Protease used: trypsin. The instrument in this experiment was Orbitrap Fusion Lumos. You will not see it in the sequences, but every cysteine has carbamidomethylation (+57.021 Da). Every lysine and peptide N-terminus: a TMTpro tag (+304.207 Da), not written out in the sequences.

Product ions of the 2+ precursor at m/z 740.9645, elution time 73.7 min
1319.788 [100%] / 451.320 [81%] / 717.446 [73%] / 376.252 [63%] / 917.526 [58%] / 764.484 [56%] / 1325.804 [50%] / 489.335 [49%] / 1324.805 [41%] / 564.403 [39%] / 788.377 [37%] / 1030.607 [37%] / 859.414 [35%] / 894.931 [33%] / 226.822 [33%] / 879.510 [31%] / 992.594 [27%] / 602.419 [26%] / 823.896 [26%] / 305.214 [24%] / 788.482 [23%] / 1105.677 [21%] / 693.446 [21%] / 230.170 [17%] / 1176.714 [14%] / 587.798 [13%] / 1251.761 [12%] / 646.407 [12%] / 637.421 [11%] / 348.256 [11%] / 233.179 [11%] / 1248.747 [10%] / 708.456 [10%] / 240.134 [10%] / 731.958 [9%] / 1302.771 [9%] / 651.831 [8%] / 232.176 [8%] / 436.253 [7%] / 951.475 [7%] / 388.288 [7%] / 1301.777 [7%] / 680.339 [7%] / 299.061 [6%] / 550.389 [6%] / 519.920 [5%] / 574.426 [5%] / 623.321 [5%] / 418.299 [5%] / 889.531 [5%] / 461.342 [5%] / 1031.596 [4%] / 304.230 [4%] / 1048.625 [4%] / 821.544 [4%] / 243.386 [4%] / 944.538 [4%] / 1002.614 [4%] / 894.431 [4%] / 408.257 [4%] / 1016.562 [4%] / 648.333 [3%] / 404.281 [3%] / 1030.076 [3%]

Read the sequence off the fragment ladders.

At charge 2+, a precursor m/z of 740.9645 gives a neutral mass of 1479.914 Da.

y ions, from the C-terminus, starting at water plus a proton (19.018):
y1 451.320: +432.302 = K(+304.21)
y2 564.403: +113.083 = L/I
y3 693.446: +129.043 = E
y4 764.484: +71.038 = A
y5 879.510: +115.026 = D
y6 992.594: +113.084 = L/I
y7 1105.677: +113.083 = L/I
Step from the final y ion to the whole peptide (MH+): 375.24 = A with the terminal +304.21

Reading from the N-terminal end, the b series starts at a proton (1.007):
b1 376.252: +375.245 = A with the terminal +304.21
b2 489.335: +113.083 = L/I
b3 602.419: +113.084 = L/I
b4 717.446: +115.027 = D
b5 788.482: +71.036 = A
b6 917.526: +129.044 = E
b7 1030.607: +113.081 = L/I
Last b ion to whole peptide (MH+, less water): 432.30 = K(+304.21)

Peptide: ALLDAELK | calculated mass: 1479.916 Da. The steps do not tell L from I, so the letters chosen there are not shown by the ladders.

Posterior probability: 0.99
Labelled peaks: 305.214 -> intact tag | 348.256 -> a1 | 376.252 -> b1 | 451.320 -> y1 | 461.342 -> a2 | 489.335 -> b2 | 564.403 -> y2 | 574.426 -> a3 | 602.419 -> b3 | 693.446 -> y3 | 717.446 -> b4 | 731.958 -> p-H2O^2 | 764.484 -> y4 | 788.482 -> b5 | 879.510 -> y5 | 889.531 -> a6 | 917.526 -> b6 | 992.594 -> y6 | 1002.614 -> a7 | 1030.607 -> b7 | 1105.677 -> y7